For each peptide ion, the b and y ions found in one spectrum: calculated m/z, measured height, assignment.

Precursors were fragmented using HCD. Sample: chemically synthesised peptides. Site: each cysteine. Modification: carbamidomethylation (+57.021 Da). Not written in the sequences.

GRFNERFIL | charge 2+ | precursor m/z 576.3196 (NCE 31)
132.102	21	y1
214.130	29	b2
245.186	18	y2
380.696	94	b6++
454.230	44	b7++
475.241	13	b4
510.772	48	b8++
547.809	13	y8++
548.355	31	y4
604.284	32	b5
677.398	15	y5
791.441	39	y6
938.509	100	y7

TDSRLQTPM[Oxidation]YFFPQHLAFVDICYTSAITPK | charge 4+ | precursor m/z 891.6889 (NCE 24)
147.113	6	y1
244.166	55	y2
345.213	58	y3
440.742	7	y8++
458.297	12	y4
520.758	28	y9++
523.750	10	b9++
529.334	15	y5
577.300	13	y10++
605.282	20	b10++
616.366	43	y6
678.816	28	b11++
684.000	13	b17+++
684.347	11	y12++
701.358	14	b6
717.414	73	y7
733.023	13	b18+++
752.350	19	b12++
757.882	7	y13++
766.045	7	b19+++
793.400	6	y14++
802.405	34	b7
804.388	36	b20+++
880.477	100	y8
918.472	7	y16++
921.450	16	y23+++
1025.496	50	b17++
1031.027	16	y18++
1040.508	97	y9
1046.494	7	b9
1087.547	8	y27+++
1099.030	48	b18++
1104.562	16	y19++
1107.530	16	b28+++
1116.558	17	y28+++
1148.565	28	b19++
1153.592	17	y10
1178.096	6	y20++
1206.078	98	b20++
1262.620	33	b21++
1268.619	14	y11
1342.635	27	b22++

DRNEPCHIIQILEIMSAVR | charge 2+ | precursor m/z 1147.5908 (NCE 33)
175.119	33	y1
386.178	6	b3
515.221	33	b4
563.297	4	y5
632.299	10	b10++
676.381	15	y6
688.841	9	b11++
745.383	10	b12++
805.424	5	y7
809.904	27	b13++
866.446	11	b14++
890.484	8	y15++
931.966	6	b15++
975.482	4	b16++
1012.027	5	y17++
1060.535	4	b18++
1090.077	100	y18++
1159.650	5	y10
1272.734	5	y11
1385.818	4	y12

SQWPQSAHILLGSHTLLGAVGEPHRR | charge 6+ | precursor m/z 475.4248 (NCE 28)
175.119	8	y1
216.098	53	b2
283.169	24	y4++
284.160	5	y7+++
347.691	3	y5++
376.202	100	y6++
402.177	14	b3
425.736	46	y7++
461.254	75	y8++
489.765	41	y9++
499.230	3	b4
529.622	7	y15+++
546.307	18	y10++
567.317	10	y16+++
602.849	11	y11++
605.011	10	y17+++
642.706	5	y18+++
653.373	10	y12++
765.418	24	y14++
793.929	5	y15++

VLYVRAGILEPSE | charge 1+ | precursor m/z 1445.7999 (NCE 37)
213.160	95	b2
235.092	33	y2
332.145	38	y3
376.223	100	b3
475.292	18	b4
631.393	53	b5
759.451	21	b7
1114.662	48	b10

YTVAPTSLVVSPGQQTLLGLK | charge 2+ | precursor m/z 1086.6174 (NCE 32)
147.113	4	y1
260.197	2	y2
265.118	25	b2
317.218	13	y3
364.187	20	b3
430.302	8	y4
435.224	17	b4
527.816	2	y10++
543.386	8	y5
633.324	3	b6
644.434	10	y6
772.493	7	y7
833.440	7	b8
869.509	5	y17++
900.551	3	y8
932.509	4	b9
957.573	7	y9
1054.625	100	y10
1141.658	96	y11
1240.726	73	y12
1339.794	44	y13
1452.878	13	y14
1539.911	9	y15
1640.958	3	y16
1738.011	36	y17

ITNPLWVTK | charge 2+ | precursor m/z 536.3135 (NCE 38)
147.113	28	y1
215.139	44	b2
248.160	71	y2
329.182	2	b3
347.229	49	y3
372.226	32	y6++
426.235	27	b4
533.308	95	y4
646.392	22	y5
743.445	100	y6
857.488	27	y7
958.536	17	y8

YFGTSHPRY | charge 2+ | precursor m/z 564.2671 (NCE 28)
182.081	1	y1
286.651	1	y4++
311.139	18	b2
330.167	1	y5++
338.182	2	y2
368.160	6	b3
380.690	3	y6++
409.201	30	y7++
435.235	30	y3
469.208	2	b4
473.730	9	b8++
482.735	41	y8++
572.294	12	y4
659.326	19	y5
693.299	8	b6
760.374	9	y6
817.395	100	y7
946.453	1	b8
964.464	15	y8

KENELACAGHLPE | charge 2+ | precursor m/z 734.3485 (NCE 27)
148.060	1	y1
245.113	100	y2
258.145	1	b2
358.197	9	y3
372.188	1	b3
495.256	1	y4
501.230	2	b4
552.278	2	y5
555.753	65	b10++
612.296	35	b11++
614.314	3	b5
623.315	1	y6
660.822	5	b12++
670.301	1	y12++
685.352	3	b6
783.345	3	y7
845.382	2	b7
854.383	5	y8
916.419	3	b8
967.467	3	y9
973.441	8	b9
1096.509	1	y10
1110.500	14	b10
1210.552	2	y11
1223.584	41	b11
1339.595	2	y12

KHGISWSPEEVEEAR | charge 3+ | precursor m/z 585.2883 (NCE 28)
175.119	4	y1
246.156	13	y2
252.624	1	y4++
266.161	5	b2
302.158	3	y5++
323.183	1	b3
355.193	3	b6++
366.680	1	y6++
375.199	11	y3
398.709	13	b7++
436.267	5	b4
447.235	5	b8++
479.727	100	y8++
504.241	32	y4
511.756	14	b9++
576.278	18	b10++
603.310	28	y5
625.812	5	b11++
690.333	2	b12++
709.378	9	b6
732.352	31	y6
754.854	1	b13++
796.410	32	b7
861.395	14	y7
958.448	28	y8
1022.505	3	b9
1045.480	3	y9
1151.548	3	b10